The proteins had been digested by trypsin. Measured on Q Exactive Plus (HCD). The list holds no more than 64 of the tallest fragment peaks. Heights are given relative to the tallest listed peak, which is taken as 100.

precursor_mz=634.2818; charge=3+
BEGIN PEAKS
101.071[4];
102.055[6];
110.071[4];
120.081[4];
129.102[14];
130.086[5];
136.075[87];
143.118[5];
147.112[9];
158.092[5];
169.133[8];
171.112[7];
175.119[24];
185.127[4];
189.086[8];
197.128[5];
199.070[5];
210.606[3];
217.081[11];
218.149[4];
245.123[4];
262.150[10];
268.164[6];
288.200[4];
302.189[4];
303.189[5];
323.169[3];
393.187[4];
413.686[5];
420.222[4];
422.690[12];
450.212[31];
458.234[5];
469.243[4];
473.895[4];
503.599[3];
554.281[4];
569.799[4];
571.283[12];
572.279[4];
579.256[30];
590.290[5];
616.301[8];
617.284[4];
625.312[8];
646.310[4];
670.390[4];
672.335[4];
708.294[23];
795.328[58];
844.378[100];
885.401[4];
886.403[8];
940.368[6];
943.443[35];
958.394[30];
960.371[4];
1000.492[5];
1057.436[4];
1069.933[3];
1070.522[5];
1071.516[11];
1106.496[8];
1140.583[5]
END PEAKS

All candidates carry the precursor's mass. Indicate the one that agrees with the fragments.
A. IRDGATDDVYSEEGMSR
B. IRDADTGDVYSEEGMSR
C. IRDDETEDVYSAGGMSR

Answer: B
Ion matches (b and y): 12 for A, 14 for B and 4 for C.

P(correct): 99%
Annotation:
- imm. E, 102.055
- imm. Y, 136.075
- y(1)-NH3+, 158.092
- y(1)+, 175.119
- int DT-CO, 189.086
- int DT-H2O, 199.070
- int DT, 217.081
- y(2)-NH3+, 245.123
- y(2)+, 262.150
- y(3)+, 393.187
- b(8)-H2O++, 413.686
- b(8)++, 422.690
- y(4)+, 450.212
- b(5)+, 571.283
- y(5)+, 579.256
- b(6)+, 672.335
- y(6)+, 708.294
- y(7)+, 795.328
- b(8)+, 844.378
- y(8)-H2O+, 940.368
- b(9)+, 943.443
- y(8)+, 958.394
- b(10)+, 1106.496